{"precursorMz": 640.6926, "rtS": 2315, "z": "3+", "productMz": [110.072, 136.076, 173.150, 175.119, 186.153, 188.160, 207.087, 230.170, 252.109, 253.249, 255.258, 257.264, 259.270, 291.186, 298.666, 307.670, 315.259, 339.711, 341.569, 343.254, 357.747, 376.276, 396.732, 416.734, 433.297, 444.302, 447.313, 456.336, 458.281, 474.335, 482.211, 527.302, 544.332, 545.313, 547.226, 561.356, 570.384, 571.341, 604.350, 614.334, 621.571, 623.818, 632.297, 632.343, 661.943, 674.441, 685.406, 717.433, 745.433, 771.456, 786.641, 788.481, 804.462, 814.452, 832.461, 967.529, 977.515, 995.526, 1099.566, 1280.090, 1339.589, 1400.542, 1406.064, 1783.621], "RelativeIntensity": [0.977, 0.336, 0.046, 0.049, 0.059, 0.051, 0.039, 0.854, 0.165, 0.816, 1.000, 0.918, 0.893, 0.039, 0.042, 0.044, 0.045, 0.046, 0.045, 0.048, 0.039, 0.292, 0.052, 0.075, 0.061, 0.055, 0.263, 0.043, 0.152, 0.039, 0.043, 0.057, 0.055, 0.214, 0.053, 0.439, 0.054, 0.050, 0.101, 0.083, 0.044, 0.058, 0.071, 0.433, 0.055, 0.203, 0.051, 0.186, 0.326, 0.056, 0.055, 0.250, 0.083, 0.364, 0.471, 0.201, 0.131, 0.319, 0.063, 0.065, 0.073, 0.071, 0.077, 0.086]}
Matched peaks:
  110.072 imm(H)
  136.076 imm(Y)
  230.170 tag ion
  252.109 internal-HN
  307.670 b3-H2O²⁺
  376.276 y1
  416.734 b5²⁺
  447.313 y2
  458.281 b1
  527.302 b2-H2O
  544.332 y3-NH3
  545.313 b2
  561.356 y3
  604.350 a3
  614.334 b3-H2O
  623.818 b8²⁺
  632.343 b3
  674.441 y4
  717.433 a4
  745.433 b4
  771.456 y5-NH3
  788.481 y5
  804.462 a5
  814.452 b5-H2O
  832.461 b5
  967.529 a6
  977.515 b6-H2O
  995.526 b6
Interpretation: [TMT6plex]-K[Succinyl]SSISYHNINAK[TMT6plex]
Probability: 90%
Could also be: none found
Modifications: a TMT 6/10/11-plex tag on the N-terminus, succinylation on K1 and a TMT 6/10/11-plex tag on K12
Calculated monoisotopic mass: 1919.0518 Da
Precursor error: +2.2 ppm
Backbone bonds with an ion: 11 of 11
From protein: p54 protein (p54, O49927)
Protein's organism: Pisum sativum

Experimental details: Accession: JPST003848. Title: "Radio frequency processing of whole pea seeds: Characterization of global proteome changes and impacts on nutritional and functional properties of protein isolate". Biological source: Lathyrus oleraceus subsp. oleraceus. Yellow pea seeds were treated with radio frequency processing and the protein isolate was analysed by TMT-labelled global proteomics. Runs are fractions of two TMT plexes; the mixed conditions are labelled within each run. Sample details: material: seed protein isolate. Digestion of the proteins employed trypsin. Spectra from Q Exactive.